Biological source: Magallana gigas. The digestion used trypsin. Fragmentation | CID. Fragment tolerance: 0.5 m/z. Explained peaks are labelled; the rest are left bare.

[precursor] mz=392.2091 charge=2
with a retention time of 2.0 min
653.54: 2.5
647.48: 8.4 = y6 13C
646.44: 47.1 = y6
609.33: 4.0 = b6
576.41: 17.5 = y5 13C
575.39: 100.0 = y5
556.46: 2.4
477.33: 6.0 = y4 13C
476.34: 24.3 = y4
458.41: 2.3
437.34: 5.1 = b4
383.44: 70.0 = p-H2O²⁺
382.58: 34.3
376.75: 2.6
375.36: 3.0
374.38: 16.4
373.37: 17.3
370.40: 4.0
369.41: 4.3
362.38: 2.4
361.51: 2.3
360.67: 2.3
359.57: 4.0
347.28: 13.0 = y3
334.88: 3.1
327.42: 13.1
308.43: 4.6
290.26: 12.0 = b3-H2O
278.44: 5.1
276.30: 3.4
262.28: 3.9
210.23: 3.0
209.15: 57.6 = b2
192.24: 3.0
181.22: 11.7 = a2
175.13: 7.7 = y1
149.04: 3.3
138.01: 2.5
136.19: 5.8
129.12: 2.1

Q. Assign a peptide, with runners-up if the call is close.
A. HAVETAR - 99%

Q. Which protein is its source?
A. Coiled-coil domain-containing protein 170 (A0A8W8I947), residues 124 to 130 (other genes whose proteins hold it: 1).

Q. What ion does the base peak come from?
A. Identity of m/z 575.39: y5 - the last 5 residues (VETAR), charge 1+.

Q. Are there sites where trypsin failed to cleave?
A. Count: 0.

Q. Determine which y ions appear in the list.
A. y1, y3, y4, y5 and y6.